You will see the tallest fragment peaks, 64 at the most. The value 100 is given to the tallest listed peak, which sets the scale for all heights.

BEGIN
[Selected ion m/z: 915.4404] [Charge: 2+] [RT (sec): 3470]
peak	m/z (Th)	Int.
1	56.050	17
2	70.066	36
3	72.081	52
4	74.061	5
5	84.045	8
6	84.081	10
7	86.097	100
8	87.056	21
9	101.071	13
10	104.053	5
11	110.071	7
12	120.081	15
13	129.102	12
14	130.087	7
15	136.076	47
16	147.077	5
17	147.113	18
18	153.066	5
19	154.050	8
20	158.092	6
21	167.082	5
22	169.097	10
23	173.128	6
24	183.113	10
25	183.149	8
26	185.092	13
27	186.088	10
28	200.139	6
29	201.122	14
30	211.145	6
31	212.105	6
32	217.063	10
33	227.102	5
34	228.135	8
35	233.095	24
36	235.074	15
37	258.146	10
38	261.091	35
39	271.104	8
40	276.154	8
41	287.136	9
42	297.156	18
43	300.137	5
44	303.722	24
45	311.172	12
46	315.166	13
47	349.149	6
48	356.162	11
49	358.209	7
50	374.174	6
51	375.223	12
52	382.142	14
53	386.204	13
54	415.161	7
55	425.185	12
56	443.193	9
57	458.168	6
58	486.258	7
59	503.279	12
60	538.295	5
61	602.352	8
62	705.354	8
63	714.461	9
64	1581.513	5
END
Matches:
* EMLSM(+15.99)FYPNVVQVEK	very strong, 99%
Modified residues: oxidation on M5
Monoisotopic mass: 1828.8739 Da
Mass error: -4.2 ppm
Bonds covered: 8 of 14
Measured neutral mass: 1828.866 Da
Order not shown by the fragments: E1-M2, S4-F6, Y7-V10
Assigned peaks:
- 70.066: imm. P
- 72.081: imm. V
- 84.045: imm. E-H2O
- 84.081: imm. K-NH3
- 86.097: imm. L/I
- 87.056: imm. N
- 101.071: imm. Q
- 104.053: imm. M
- 120.081: imm. F
- 129.102: y1-H2O
- 130.087: y1-NH3
- 136.076: imm. Y
- 147.113: y1
- 173.128: internal LS-CO
- 183.113: internal LS-H2O
- 200.139: internal VQ-CO
- 201.122: internal LS
- 212.105: internal PN
- 217.063: internal SM(+15.99)-H2O
- 228.135: internal VQ
- 233.095: a2
- 235.074: internal SM(+15.99)
- 258.146: y2-H2O
- 261.091: b2
- 276.154: y2
- 311.172: internal PNV
- 356.162: b3-H2O
- 374.174: b3
- 375.223: y3
- 382.142: internal SM(+15.99)F
- 443.193: b4-H2O
- 486.258: y4-NH3
- 503.279: y4
- 538.295: y9++
- 602.352: y5

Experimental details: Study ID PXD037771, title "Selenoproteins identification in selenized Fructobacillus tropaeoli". The sample was obtained from Fructobacillus tropaeoli. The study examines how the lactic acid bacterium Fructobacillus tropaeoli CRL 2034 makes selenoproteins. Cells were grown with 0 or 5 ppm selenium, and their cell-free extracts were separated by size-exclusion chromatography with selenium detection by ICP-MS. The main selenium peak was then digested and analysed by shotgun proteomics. The sample was digested using trypsin. Peptides were fragmented with HCD and the spectra were recorded on Q Exactive HF.